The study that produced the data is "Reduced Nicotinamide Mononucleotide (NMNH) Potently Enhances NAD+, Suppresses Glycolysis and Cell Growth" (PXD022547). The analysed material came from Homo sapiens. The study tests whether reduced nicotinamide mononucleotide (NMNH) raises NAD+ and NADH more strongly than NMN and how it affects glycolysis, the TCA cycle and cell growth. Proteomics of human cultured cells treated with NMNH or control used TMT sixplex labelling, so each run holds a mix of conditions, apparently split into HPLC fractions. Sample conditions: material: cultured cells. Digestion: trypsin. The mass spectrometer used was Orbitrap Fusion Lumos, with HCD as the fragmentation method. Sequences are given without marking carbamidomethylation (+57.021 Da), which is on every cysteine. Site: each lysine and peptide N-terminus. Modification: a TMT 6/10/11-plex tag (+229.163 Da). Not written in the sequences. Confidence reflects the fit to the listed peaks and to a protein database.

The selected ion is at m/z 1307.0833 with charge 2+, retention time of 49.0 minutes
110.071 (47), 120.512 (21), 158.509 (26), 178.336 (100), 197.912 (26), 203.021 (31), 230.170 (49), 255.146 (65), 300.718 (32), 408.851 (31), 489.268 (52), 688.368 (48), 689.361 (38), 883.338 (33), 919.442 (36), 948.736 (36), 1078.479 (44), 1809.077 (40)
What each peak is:
immonium H	110.071
cleaved tag	230.170
y2	255.146
b2	489.268
b4	688.368
y10	919.442
Proposed peptide: MQAQMQMQMQGGDGDGGALGHHV [60%]
Precursor neutral mass: 2612.152 Da